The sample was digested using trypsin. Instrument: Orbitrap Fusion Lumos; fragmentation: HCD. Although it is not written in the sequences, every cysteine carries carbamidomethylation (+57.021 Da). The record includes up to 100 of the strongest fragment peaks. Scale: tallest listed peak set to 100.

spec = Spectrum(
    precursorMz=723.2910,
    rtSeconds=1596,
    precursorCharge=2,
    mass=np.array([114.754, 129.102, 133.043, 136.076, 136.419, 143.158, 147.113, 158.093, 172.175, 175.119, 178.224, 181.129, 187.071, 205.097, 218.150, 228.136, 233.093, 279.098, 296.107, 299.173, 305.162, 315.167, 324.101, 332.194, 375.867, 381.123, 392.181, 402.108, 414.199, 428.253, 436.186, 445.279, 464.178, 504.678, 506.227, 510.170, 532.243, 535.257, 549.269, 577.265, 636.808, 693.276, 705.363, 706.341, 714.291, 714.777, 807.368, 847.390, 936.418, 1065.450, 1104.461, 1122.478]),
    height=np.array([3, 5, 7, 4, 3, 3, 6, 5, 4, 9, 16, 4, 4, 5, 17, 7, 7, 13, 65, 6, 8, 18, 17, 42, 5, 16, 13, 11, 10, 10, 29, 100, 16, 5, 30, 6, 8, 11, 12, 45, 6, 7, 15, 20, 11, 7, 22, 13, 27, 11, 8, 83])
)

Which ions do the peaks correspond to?
129.102 = y1-H2O | 133.043 = a1 | 136.076 = immonium Y | 147.113 = y1 | 296.107 = a2 | 324.101 = b2 | 381.123 = b3 | 436.186 = y3 | 510.170 = b4 | 535.257 = y4 | 714.291 = p-H2O++ | 714.777 = p-NH3++ | 807.368 = y7 | 936.418 = y8 | 1065.450 = y9 | 1104.461 = y10-H2O | 1122.478 = y10

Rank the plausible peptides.
CYGEESNAVCEK - 0.99

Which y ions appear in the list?
y1, y3, y4, y7, y8, y9 and y10.